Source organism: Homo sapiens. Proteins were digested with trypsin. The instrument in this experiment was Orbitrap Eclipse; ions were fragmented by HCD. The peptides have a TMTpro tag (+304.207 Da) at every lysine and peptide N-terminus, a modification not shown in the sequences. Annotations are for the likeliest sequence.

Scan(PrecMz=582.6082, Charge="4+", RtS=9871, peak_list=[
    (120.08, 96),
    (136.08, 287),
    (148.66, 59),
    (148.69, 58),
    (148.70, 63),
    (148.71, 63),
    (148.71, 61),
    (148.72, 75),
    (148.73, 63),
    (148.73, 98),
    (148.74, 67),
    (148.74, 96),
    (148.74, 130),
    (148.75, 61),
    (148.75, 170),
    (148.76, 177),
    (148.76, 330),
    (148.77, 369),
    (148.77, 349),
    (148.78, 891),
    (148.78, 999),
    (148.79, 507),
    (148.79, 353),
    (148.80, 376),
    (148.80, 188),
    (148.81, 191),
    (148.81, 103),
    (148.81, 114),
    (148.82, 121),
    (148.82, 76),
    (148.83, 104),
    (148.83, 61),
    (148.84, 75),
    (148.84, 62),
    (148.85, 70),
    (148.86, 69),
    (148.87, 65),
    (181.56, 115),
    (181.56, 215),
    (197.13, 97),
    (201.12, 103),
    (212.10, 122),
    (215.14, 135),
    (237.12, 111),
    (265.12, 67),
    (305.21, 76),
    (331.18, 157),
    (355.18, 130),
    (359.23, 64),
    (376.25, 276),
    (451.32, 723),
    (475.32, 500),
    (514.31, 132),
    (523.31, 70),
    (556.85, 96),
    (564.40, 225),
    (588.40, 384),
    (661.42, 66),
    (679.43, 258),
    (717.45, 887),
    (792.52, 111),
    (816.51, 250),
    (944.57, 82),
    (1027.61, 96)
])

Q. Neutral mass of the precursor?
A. Neutral mass = 4 × (m/z − 1.00728) = 2326.404 Da.

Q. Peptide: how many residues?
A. Residue count: 15.

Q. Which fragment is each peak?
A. y1 +K (451.32) | y2 +L (564.40) | y3 +D (679.43) | y4 +I (792.52) | b1 +A (376.25) | b2 +V (475.32) | b3 +I (588.40) | b4 +E (717.45) | b5 +V (816.51) | b6 +Q (944.57) | y3-H2O (661.42) | b7-H2O (1027.61) | imm(Y) (136.08) | cleaved tag (305.21)

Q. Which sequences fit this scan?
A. AVIEVQTLITYIDLK
Match probability: 0.99
Runners-up: none in contention

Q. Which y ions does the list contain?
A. y1, y2, y3 and y4.

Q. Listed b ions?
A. b1, b2, b3, b4, b5 and b6.

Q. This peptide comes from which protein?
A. BAG family molecular chaperone regulator 5 (BAG5, Q9UL15), residues 335 to 349.